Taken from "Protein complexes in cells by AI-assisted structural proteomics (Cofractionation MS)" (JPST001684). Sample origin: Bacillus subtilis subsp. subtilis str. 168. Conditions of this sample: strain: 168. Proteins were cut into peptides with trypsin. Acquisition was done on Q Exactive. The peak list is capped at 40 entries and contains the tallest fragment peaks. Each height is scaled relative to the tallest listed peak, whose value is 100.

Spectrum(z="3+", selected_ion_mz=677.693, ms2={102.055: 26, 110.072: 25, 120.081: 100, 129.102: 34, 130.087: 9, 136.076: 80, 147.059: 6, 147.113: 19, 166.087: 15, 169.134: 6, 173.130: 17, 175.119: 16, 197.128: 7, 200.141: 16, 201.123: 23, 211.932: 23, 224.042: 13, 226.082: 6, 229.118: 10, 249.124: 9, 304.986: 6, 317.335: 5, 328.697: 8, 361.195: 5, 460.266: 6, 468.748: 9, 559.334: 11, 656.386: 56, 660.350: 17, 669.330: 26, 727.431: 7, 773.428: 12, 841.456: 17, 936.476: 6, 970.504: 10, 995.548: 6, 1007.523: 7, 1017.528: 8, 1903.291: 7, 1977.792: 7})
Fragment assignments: 102.055 E immonium, 110.072 H immonium, 120.081 F immonium, 129.102 y1-H2O, 130.087 y1-NH3, 136.076 Y immonium, 147.113 y1, 468.748 b7²⁺, 660.350 b5, 669.330 y5, 773.428 b6, 936.476 b7, 1007.523 b8
First choice: RNLFELYAELIHQQEK (prob. 0.90)
Modifications: none | Monoisotopic mass: 2030.0585 Da | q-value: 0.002 | Protein's organism: Bacillus subtilis | Neutral mass: 2030.057 Da